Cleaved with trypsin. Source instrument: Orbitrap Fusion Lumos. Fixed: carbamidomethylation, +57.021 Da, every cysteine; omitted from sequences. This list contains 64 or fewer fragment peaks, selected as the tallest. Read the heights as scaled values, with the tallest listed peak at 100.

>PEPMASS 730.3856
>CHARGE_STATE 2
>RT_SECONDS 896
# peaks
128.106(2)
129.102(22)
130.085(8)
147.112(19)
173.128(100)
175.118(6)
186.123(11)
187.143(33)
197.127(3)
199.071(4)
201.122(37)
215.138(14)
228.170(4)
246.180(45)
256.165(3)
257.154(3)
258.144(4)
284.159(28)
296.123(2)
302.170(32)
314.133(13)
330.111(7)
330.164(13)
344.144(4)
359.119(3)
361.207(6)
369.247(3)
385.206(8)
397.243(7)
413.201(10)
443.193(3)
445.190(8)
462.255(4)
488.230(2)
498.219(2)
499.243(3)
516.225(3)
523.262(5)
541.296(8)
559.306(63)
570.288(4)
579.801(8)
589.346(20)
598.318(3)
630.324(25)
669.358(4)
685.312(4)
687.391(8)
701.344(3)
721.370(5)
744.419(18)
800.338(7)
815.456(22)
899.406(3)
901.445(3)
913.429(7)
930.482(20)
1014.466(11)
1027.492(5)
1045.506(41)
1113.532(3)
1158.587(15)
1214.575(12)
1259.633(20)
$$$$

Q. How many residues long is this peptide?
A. The peptide is 14 residues long.

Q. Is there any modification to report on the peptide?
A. No modifications to list.

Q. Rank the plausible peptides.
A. SITLDDAGKPTDVK (confidence 99%)

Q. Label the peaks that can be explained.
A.
- 147.112: y1
- 246.180: y2
- 361.207: y3
- 462.255: y4
- 559.306: y5
- 687.391: y6
- 744.419: y7
- 815.456: y8
- 930.482: y9
- 1045.506: y10
- 523.262: y10²⁺
- 1158.587: y11
- 579.801: y11²⁺
- 1259.633: y12
- 630.324: y12²⁺
- 201.122: b2
- 302.170: b3
- 1214.575: b12
- 129.102: y1-H2O
- 130.085: y1-NH3
- 228.170: y2-H2O
- 541.296: y5-H2O
- 1027.492: y10-H2O
- 284.159: b3-H2O
- 397.243: b4-H2O
- 173.128: a2
- 721.370: precursor-H2O²⁺
- 186.123: internal-GK
- 187.143: internal-IT-CO
- 197.127: internal-IT-H2O
- 215.138: internal-IT
- 296.123: internal-PTD-H2O
- 314.133: internal-PTD
- 330.164: internal-TLD
- 344.144: internal-LDD
- 359.119: internal-DDAG
- 413.201: internal-PTDV
- 445.190: internal-TLDD